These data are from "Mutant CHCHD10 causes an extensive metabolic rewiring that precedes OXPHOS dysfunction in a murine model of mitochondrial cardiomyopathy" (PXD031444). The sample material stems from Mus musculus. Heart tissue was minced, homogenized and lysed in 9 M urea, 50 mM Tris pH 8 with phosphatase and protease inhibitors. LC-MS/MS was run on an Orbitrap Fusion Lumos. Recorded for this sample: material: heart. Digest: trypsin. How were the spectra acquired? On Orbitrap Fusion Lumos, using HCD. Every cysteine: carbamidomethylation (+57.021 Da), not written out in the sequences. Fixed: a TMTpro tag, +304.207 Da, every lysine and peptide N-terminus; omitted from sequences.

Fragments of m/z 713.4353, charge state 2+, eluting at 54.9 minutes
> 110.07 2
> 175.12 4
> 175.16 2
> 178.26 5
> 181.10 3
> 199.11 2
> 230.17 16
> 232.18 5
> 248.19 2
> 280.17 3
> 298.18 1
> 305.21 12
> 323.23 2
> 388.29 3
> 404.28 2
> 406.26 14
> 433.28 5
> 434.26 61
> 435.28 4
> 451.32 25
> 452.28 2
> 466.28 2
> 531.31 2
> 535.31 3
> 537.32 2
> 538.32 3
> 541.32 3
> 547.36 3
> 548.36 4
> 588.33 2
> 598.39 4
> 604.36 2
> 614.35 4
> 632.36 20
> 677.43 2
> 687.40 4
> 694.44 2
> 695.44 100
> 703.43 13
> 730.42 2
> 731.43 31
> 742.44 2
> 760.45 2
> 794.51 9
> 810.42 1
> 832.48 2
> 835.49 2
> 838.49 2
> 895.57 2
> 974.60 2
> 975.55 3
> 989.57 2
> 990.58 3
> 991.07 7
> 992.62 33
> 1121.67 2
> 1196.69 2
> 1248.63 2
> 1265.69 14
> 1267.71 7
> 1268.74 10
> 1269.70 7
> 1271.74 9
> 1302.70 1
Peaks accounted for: 695.44 is y3+, 434.26 is b1+, 992.62 is y6+, 731.43 is b4+, 451.32 is y1+, 632.36 is b3+, 406.26 is a1+, 703.43 is a4+, 305.21 is tag ion, 794.51 is y4+, 598.39 is y2+, 614.35 is b3-H2O+, 975.55 is b6+, 181.10 is internal-PT-H2O, 280.17 is internal-PTV-H2O, 604.36 is a3+, 531.31 is b2+, 677.43 is y3-H2O+, 895.57 is y5+, 974.60 is y6-H2O+, 199.11 is internal-PT, 298.18 is internal-PTV
Candidate: EPTVPFK - 99%
Modified residues: only the fixed ones
Calculated mass: 1424.8524 Da
Backbone bonds with an ion: 6 of 6
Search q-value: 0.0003
Protein: Obscurin (Obscn, A2AAJ9)
Taxon: Mus musculus
Residues the ladder does not order: none